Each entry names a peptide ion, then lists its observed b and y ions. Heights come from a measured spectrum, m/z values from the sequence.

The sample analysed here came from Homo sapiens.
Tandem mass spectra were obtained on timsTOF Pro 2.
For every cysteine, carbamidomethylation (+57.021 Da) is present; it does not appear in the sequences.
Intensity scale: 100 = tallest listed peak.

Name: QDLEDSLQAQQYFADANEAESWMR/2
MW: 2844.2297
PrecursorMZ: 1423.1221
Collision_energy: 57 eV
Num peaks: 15
486.219 17 b4
492.239 76 y3
579.271 48 y4
601.246 80 b5
688.278 74 b6
708.313 86 y5
779.350 57 y6
801.362 49 b7
908.393 37 y7
929.421 100 b8
1022.436 19 y8
1128.517 64 b10
1208.500 12 y10
1419.639 25 b12
1426.606 18 y12

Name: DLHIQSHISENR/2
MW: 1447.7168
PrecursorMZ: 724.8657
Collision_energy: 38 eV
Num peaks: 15
289.162 18 y2
366.177 100 b3
418.204 14 y3
479.261 19 b4
505.237 17 y4
607.320 20 b5
618.321 21 y5
694.352 18 b6
755.379 22 y6
831.411 40 b7
842.411 19 y7
944.495 8 b8
970.470 28 y8
1083.554 43 y9
1220.613 10 y10

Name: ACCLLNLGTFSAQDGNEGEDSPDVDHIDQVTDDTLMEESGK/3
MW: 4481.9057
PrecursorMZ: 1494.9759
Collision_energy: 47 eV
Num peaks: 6
549.251 84 y5
680.292 44 y6
732.317 46 b6
1003.470 100 b9
1225.525 40 y11
1237.570 50 b11

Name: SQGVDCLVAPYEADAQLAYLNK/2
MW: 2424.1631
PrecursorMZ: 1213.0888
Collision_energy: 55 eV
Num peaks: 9
372.188 96 b4
374.240 62 y3
537.303 100 y4
608.340 62 y5
721.424 62 y6
760.329 45 b7
859.398 67 b8
930.435 72 b9
1566.780 10 y14

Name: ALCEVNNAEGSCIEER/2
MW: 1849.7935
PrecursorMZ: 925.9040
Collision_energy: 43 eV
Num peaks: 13
433.204 100 y3
474.202 99 b4
546.288 76 y4
687.313 59 b6
706.319 70 y5
793.351 57 y6
850.372 39 y7
872.393 42 b8
979.415 24 y8
1050.452 37 y9
1278.538 16 y11
1377.606 46 y12
1506.649 68 y13

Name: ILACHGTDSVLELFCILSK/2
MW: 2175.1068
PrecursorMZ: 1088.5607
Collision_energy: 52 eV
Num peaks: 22
227.175 100 b2
347.229 38 y3
458.243 44 b4
460.313 58 y4
595.302 46 b5
620.344 36 y5
652.324 44 b6
753.371 35 b7
767.412 51 y6
868.398 42 b8
880.496 44 y7
955.430 76 b9
1009.539 54 y8
1054.499 26 b10
1122.623 30 y9
1167.583 33 b11
1221.691 31 y10
1296.625 36 b12
1308.723 62 y11
1409.709 24 b13
1556.778 39 b14
1581.819 31 y14

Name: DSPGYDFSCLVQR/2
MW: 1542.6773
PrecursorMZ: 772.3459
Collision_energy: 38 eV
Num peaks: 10
303.178 83 y2
357.140 100 b4
520.204 71 b5
675.361 48 y5
762.393 68 y6
782.299 64 b7
909.461 63 y7
1024.488 54 y8
1187.551 48 y9
1244.573 58 y10